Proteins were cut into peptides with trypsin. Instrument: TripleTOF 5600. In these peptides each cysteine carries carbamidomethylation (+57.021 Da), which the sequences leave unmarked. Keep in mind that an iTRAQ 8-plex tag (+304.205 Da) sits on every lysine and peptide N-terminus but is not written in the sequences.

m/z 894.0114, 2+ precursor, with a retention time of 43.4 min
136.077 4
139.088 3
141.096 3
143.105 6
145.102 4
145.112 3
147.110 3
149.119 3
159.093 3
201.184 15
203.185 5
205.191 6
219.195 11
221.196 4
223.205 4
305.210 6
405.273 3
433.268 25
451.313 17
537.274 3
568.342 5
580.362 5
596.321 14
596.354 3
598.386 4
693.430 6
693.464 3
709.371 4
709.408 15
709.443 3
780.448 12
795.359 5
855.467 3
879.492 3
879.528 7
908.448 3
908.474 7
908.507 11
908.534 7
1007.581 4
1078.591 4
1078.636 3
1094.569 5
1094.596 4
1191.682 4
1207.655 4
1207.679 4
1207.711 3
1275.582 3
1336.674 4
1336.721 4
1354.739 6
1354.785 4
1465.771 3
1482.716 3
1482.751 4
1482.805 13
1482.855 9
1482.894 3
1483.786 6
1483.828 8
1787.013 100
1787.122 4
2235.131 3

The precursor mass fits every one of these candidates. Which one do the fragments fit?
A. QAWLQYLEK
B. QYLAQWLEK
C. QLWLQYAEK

Choice B (QYLAQWLEK).

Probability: 0.99
Fragment annotation:
ion	m/z
Y immonium	136.08
W immonium	159.09
whole tag	305.21
a1	405.27
b1	433.27
y1	451.31
a2	568.34
y2	580.36
y7 2+	596.35
b3	709.41
b4	780.45
y4	879.53
b5	908.51
y5	1007.58
y6	1078.64
b6	1094.60
y7	1191.68
b7	1207.68
b8	1336.72
y8	1354.79